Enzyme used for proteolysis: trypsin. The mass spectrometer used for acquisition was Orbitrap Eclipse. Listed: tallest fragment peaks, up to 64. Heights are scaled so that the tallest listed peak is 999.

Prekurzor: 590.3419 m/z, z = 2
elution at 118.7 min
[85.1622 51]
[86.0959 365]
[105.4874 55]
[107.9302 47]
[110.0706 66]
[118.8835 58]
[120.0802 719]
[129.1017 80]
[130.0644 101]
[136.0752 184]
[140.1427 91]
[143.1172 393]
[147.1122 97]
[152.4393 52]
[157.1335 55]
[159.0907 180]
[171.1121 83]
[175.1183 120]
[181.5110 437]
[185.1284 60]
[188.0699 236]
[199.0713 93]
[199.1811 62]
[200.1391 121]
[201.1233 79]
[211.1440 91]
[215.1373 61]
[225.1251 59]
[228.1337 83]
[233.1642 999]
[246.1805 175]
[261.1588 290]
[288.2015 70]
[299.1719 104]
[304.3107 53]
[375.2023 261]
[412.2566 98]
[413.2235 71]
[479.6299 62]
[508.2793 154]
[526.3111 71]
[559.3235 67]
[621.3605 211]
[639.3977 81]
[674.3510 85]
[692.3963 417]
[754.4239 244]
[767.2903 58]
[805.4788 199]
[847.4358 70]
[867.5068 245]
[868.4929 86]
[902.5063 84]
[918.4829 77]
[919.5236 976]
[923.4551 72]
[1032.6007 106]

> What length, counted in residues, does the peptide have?
The peptide is 10 residues long.

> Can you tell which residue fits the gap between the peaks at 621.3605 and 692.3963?
The observed gap, 71.0358, agrees with the residue mass of alanine (A), 71.0371.

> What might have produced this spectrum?
FINLALFDVK - almost certain, 99%

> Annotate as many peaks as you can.
a2+ 233.16, y8+ 919.52, F immonium 120.08, y6+ 692.40, L/I immonium 86.10, b2+ 261.16, b3+ 375.20, y5+ 621.36, y7+ 805.48, y2+ 246.18, y4+ 508.28, int(IN-CO) 200.14, y9+ 1032.60, int(NLA) 299.17, int(INLA) 412.26, y1+ 147.11, y8-NH3+ 902.51, int(IN) 228.13, y1-H2O+ 129.10, b5+ 559.32, int(LA) 185.13, int(LA-CO) 157.13

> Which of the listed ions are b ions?
b2, b3 and b5.

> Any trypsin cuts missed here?
Zero.